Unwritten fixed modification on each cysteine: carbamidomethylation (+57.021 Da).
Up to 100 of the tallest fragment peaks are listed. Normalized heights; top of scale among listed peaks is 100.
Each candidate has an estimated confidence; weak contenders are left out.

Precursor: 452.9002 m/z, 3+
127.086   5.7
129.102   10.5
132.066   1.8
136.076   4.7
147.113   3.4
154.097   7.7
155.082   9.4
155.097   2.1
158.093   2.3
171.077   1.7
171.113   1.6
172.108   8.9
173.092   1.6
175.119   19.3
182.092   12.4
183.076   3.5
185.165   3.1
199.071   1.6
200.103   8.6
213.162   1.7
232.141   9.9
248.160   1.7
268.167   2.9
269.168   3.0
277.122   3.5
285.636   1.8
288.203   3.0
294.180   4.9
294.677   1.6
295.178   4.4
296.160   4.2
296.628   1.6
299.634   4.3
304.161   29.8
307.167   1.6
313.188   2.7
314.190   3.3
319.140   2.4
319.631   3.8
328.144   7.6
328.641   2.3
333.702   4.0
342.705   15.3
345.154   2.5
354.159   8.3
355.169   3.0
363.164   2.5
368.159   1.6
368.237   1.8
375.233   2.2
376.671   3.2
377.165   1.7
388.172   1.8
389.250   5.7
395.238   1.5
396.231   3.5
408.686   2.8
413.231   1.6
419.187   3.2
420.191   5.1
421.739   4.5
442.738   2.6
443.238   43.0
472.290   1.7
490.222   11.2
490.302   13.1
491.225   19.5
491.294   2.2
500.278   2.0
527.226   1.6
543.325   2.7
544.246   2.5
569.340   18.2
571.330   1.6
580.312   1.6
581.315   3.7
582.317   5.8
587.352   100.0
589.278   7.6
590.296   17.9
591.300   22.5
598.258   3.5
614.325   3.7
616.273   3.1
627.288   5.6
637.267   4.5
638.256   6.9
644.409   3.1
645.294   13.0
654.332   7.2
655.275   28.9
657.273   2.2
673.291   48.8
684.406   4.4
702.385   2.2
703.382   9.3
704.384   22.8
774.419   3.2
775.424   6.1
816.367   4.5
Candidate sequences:
  ESRENGPPTTLR - 99%
Modified residues: none
Precursor error: -0.4 ppm
Explained intensity: 44%
Neutral mass: 1355.679 Da
Residues whose order the peaks leave open: S2-N5
Marked peaks: y1 +R (175.119), y2 +L (288.203), y3 +T (389.250), y4 +T (490.302), y5 +P (587.352), y5²⁺ (294.180), y6 +P (684.406), y6²⁺ (342.705), y11²⁺ (614.325), b5 (616.273), b6 +G (673.291), y1-NH3 (158.093), y4-H2O (472.290), y5-H2O (569.340), y6-H2O²⁺ (333.702), b2-H2O (199.071), b3-H2O (355.169), b5-H2O (598.258), b5-H2O²⁺ (299.634), b6-H2O (655.275), b6-H2O²⁺ (328.144), b7-H2O²⁺ (376.671), b7-NH3²⁺ (377.165), a6 (645.294), int(GP-CO) (127.086), int(GP) (155.082), int(PPT) (296.160)

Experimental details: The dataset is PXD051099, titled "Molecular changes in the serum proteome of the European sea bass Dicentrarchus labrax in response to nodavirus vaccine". The sample under study is from Dicentrarchus labrax. Sample conditions: material: blood serum. The peptides result from digestion with trypsin. Recorded on Orbitrap Exploris 480.